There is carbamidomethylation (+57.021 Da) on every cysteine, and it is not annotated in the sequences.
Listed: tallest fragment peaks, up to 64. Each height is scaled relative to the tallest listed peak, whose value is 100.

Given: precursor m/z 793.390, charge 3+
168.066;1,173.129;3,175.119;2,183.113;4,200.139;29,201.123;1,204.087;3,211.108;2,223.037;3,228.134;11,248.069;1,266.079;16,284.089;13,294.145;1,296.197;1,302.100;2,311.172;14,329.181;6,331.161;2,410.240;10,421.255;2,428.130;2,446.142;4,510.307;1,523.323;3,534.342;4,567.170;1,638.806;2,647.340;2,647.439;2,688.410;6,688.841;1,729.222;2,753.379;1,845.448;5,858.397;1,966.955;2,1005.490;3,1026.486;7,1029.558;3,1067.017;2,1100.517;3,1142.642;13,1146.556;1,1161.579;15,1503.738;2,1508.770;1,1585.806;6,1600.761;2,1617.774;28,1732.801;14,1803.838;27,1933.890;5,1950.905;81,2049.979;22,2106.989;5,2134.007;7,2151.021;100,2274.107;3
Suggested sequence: NITVFADNQVDRCPTGSGVTAR - very strong
PTMs: only the fixed ones
Formula: C98H160N32O35S
Theoretical neutral mass: 2377.1445 Da
Cleavages seen: 12 of 21
Observed mass: 2377.148 Da
Fragment assignments: internal-TV-CO = 173.129; y1 = 175.119; internal-TV-H2O = 183.113; a2 = 200.139; internal-TV = 201.123; b2-NH3 = 211.108; b2 = 228.134; b3-H2O = 311.172; b3 = 329.181; b4-H2O = 410.240; y12++ = 638.806; y9 = 845.448; b8-NH3 = 858.397; b18++ = 966.955; y11 = 1161.579; y14 = 1503.738; y15-NH3 = 1600.761; y15 = 1617.774; y16 = 1732.801; y17 = 1803.838; y18-NH3 = 1933.890; y18 = 1950.905; y19 = 2049.979; y20-NH3 = 2134.007; y20 = 2151.021

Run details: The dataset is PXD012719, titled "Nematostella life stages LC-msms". The sample was sourced from Nematostella vectensis. Digestion of the proteins employed trypsin. These spectra were measured on Q Exactive. Fragments with a clear isotope pattern were recalculated as singly charged ions.